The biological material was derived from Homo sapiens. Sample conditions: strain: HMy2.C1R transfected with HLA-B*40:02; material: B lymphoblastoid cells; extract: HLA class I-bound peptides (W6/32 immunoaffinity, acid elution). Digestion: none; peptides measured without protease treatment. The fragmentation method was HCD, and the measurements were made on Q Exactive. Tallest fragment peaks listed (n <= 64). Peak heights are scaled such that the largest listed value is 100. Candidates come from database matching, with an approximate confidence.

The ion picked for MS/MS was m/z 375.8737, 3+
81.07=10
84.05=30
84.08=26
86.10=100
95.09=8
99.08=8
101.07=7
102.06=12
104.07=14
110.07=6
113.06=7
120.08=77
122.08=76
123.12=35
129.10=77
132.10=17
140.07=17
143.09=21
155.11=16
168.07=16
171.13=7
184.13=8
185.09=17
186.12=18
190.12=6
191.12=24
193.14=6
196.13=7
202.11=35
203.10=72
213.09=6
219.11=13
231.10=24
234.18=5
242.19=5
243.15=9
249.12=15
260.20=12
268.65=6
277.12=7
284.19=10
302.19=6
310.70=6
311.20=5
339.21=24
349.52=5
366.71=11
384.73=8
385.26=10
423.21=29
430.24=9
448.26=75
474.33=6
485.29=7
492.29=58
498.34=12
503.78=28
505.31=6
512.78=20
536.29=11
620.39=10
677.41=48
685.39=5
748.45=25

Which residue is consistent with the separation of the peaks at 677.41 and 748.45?
For a gap of 71.04, the match is alanine (A), with residue mass 71.04.

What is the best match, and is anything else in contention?
TEFAGKGLRF [0.99]

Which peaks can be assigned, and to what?
492.29 -> y(4)+, 620.39 -> y(5)+, 310.70 -> y(5)++, 677.41 -> y(6)+, 339.21 -> y(6)++, 748.45 -> y(7)+, 448.26 -> y(8)++, 512.78 -> y(9)++, 231.10 -> b(2)+, 503.78 -> y(9)-H2O++, 213.09 -> b(2)-H2O+, 203.10 -> a(2)+, 186.12 -> int. GK, 191.12 -> int. FA-CO, 219.11 -> int. FA, 243.15 -> int. GKG, 249.12 -> int. EF-CO, 277.12 -> int. EF, 84.05 -> immonium E-H2O, 84.08 -> immonium K-NH3, 86.10 -> immonium L/I, 102.06 -> immonium E, 120.08 -> immonium F

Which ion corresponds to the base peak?
Peak at m/z 86.10, assigned immonium L/I: the immonium ion of leucine or isoleucine.